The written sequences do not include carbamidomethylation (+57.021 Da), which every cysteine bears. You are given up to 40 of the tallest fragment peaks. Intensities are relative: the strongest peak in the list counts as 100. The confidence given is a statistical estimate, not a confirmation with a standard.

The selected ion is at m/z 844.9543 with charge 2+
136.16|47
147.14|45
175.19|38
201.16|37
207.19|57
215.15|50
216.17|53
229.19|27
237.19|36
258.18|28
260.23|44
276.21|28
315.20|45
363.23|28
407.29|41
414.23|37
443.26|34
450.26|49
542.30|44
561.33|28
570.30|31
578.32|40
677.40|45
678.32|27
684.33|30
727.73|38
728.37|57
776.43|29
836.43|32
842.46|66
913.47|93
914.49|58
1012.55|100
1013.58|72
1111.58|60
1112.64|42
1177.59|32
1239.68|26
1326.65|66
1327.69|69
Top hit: SFKSQVVAGTNYFIK
P(correct): 99%
Error: +0.4 ppm
Bonds covered: 11 of 14
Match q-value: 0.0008
From protein: Cystatin-B (CSTB, P04080)
Organism: Homo sapiens
Precursor neutral mass: 1687.894 Da
Peak labels: 147.14 -> y1, 260.23 -> y2, 407.29 -> y3, 570.30 -> y4, 684.33 -> y5, 842.46 -> y7, 913.47 -> y8, 1012.55 -> y9, 1111.58 -> y10, 1239.68 -> y11, 1326.65 -> y12, 363.23 -> b3, 450.26 -> b4, 578.32 -> b5, 677.40 -> b6, 776.43 -> b7, 561.33 -> b5-NH3, 207.19 -> a2, 136.16 -> imm. Y, 914.49 -> y8 13C, 1013.58 -> y9 13C, 1112.64 -> y10 13C, 1327.69 -> y12 13C

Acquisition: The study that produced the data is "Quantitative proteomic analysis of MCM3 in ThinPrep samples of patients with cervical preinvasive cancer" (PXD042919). The specimen is from Homo sapiens. Experimental condition: material: cervical cytology cells (ThinPrep liquid-based sample); method: Orbitrap Fusion Lumos, DDA. The proteins were cleaved with trypsin. Fragment m/z values are accurate only to about 0.5.